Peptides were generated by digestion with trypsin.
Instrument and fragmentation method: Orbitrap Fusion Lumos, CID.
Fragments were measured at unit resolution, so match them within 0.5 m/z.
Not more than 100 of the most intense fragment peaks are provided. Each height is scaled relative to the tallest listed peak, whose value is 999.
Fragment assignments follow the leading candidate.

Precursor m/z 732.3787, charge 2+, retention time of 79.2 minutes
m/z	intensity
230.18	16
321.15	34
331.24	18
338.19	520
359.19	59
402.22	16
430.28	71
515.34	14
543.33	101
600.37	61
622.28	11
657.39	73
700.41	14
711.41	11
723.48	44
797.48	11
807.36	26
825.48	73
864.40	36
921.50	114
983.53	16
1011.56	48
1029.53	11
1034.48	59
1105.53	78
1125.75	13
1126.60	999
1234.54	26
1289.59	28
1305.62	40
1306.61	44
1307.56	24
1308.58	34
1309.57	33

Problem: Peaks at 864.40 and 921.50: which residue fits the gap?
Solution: The residue mass of glycine (G) is 57.02, which matches the gap of 57.10.

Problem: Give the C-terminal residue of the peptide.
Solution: Arginine, i.e. R.

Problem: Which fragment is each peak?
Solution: [(321.15, "y2-NH3"), (331.24, "a1"), (338.19, "y2"), (359.19, "b1"), (402.22, "a2"), (430.28, "b2"), (515.34, "a3"), (543.33, "b3"), (600.37, "b4"), (622.28, "y4-NH3"), (657.39, "b5"), (723.48, "precursor-H2O^2"), (807.36, "y6"), (825.48, "b7"), (864.40, "y7"), (921.50, "y8"), (1011.56, "b8"), (1034.48, "y9"), (1105.53, "y10"), (1126.60, "b9"), (1289.59, "b10")]

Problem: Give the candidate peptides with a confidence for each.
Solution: {"[TMT6plex]-EALGGPAWDYR": "secure, 99%"}

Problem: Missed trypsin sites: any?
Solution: Zero missed sites.

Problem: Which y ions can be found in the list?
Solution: y2, y6, y7, y8, y9 and y10.

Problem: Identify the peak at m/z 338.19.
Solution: m/z 338.19, ion y2, the last 2 residues (YR), charge 1+.

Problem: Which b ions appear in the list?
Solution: b1, b2, b3, b4, b5, b7, b8, b9 and b10.